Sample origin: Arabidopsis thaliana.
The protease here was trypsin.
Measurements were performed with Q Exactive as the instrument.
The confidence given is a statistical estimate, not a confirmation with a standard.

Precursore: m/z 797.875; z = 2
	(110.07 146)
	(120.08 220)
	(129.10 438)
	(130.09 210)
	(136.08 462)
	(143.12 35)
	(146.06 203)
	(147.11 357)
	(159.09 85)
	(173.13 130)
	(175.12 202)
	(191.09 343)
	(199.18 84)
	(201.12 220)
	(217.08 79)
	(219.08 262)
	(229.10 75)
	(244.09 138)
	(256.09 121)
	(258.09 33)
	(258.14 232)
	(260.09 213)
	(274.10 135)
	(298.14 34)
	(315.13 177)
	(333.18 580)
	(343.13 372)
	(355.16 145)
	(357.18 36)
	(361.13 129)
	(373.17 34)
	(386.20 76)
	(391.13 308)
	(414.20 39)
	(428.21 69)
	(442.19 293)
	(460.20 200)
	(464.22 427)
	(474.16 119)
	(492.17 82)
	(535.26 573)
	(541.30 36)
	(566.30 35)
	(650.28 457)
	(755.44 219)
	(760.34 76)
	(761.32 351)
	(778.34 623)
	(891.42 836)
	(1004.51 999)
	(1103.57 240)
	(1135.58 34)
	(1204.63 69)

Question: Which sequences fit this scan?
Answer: MSGDTVLIQDAMGEK [secure]

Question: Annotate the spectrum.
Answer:
- y9, 1004.51
- y8, 891.42
- y7, 778.34
- y3, 333.18
- y5, 535.26
- y6, 650.28
- y1-H2O, 129.10
- y4, 464.22
- y1, 147.11
- y7-NH3, 761.32
- a2, 191.09
- b4, 391.13
- b2, 219.08
- y10, 1103.57
- y2-H2O, 258.14
- internal TV, 201.12
- internal SGD, 260.09
- y1-NH3, 130.09
- internal QDA, 315.13
- internal QD, 244.09
- internal GDT, 274.10
- internal TV-CO, 173.13
- internal SGDT, 361.13
- internal GDT-H2O, 256.09
- b5-H2O, 474.16
- b5, 492.17
- internal DT, 217.08
- y7-H2O, 760.34
- internal IQDA, 428.21
- y11, 1204.63
- internal IQD, 357.18
- internal GDTV, 373.17
- b3-H2O, 258.09

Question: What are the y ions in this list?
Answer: y1, y3, y4, y5, y6, y7, y8, y9, y10 and y11.

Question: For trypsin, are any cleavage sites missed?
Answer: None present.

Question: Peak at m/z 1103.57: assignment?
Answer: m/z 1103.57 = y10; the last 10 residues (VLIQDAMGEK), charge 1+.

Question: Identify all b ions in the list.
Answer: b2, b4 and b5.